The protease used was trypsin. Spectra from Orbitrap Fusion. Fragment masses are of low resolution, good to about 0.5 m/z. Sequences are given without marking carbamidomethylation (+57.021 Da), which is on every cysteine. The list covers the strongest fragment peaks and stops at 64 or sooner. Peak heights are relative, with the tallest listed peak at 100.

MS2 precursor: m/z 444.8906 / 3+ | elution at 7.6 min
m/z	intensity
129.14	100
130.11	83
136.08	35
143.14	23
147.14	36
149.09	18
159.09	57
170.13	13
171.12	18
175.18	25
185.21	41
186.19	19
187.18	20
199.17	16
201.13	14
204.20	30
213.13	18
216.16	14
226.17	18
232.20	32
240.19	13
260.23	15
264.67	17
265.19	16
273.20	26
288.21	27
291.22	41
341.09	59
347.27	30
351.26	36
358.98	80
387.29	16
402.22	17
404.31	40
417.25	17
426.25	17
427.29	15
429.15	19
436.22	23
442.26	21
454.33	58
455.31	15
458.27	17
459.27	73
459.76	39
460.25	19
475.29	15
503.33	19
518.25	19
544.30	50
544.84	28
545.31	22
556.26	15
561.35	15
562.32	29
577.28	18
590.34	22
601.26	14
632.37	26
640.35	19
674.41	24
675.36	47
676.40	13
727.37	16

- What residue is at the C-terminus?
  K = lysine.

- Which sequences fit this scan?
  KEEWQNNGSLK (secure, 99%)

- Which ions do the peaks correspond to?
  {"147.14": "y(1)", "260.23": "y(2)", "347.27": "y(3)", "404.31": "y(4)", "518.25": "y(5)", "632.37": "y(6)", "351.26": "b(5)++", "129.14": "y(1)-H2O", "240.19": "b(2)-H2O", "556.26": "b(4)-NH3", "387.29": "b(3) or y(4)-NH3", "159.09": "imm W"}

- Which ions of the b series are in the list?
  b5.

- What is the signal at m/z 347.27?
  For m/z 347.27, the assignment is y(3): the last 3 residues (SLK), charge 1+.

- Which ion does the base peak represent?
  The signal at m/z 129.14 corresponds to y(1)-H2O, namely the last residue (K), charge 1+ after loss of water.

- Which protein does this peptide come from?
  Shwachman-Bodian-Diamond syndrome protein (Nmar_0430, A9A5C7), residues 187 to 197.